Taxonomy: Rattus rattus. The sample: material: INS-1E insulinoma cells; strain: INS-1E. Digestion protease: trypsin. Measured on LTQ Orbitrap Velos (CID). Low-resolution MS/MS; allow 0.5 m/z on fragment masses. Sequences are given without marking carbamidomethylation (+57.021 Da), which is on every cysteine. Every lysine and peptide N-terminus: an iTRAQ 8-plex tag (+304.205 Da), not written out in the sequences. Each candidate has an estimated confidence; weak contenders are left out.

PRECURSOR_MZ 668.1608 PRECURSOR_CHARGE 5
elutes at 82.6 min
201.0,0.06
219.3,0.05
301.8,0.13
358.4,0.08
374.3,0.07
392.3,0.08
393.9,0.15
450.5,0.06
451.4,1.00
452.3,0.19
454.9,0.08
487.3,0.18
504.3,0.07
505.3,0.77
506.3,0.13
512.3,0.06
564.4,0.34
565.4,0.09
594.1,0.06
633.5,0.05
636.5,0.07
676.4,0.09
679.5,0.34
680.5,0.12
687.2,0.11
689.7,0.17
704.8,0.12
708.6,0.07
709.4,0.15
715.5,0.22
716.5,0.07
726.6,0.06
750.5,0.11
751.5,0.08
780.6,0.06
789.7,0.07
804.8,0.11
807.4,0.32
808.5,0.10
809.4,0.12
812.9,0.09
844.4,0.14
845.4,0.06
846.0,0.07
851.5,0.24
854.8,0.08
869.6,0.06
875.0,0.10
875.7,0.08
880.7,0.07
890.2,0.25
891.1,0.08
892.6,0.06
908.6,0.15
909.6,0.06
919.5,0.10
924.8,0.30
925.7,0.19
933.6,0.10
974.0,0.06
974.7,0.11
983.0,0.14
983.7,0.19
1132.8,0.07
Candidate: SLPLADDVDLQHVASVTESFTGADLK 0.99
Formula: C133[13C]14H238N36[15N]2O49; Intensity explained: 61%; Bond coverage: 15 of 25; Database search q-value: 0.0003; Measured neutral mass: 3335.768 Da
Annotation: 301.8 (b3^2+), 358.4 (b4^2+), 392.3 (b1), 451.4 (y1), 452.3 (y1 iso1), 454.9 (y6^2+), 487.3 (b2-H2O), 505.3 (b2), 506.3 (b2 iso1), 564.4 (y2), 565.4 (y2 iso1), 636.5 (y9^2+), 679.5 (y3), 680.5 (y3 iso1), 687.2 (y10^2+), 715.5 (b4), 716.5 (b4 iso1), 750.5 (y4), 807.4 (y5), 808.5 (y5 iso1), 812.9 (y20^3+), 854.8 (b13^2+), 875.0 (y22^3+), 890.2 (b14^2+), 908.6 (y6), 909.6 (y6 iso1), 933.6 (y15^2+ or b15^2+), 983.0 (b16^2+), 1132.8 (b19-H2O^2+)